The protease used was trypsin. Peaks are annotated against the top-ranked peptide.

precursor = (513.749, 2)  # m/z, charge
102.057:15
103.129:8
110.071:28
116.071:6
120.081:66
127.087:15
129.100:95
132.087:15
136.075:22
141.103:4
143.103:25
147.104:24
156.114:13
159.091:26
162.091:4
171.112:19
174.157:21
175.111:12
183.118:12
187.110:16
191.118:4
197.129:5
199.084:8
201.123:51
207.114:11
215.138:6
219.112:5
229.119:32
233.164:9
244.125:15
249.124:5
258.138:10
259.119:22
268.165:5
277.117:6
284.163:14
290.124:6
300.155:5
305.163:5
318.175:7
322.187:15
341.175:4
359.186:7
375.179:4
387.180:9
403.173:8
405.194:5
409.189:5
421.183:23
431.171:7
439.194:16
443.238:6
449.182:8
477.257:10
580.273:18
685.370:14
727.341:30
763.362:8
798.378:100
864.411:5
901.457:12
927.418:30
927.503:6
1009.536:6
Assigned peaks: 120.081: immonium F, 201.123: a2, 229.119: b2, 300.155: b3, 305.163: y2-NH3, 322.187: y2, 580.273: y4, 727.341: y5, 798.378: y6, 927.418: y7
Sequences that fit: {"VEAFEEFR": "99%"}
Share of listed intensity explained: 34%
Residues the ladder does not order: F7-R8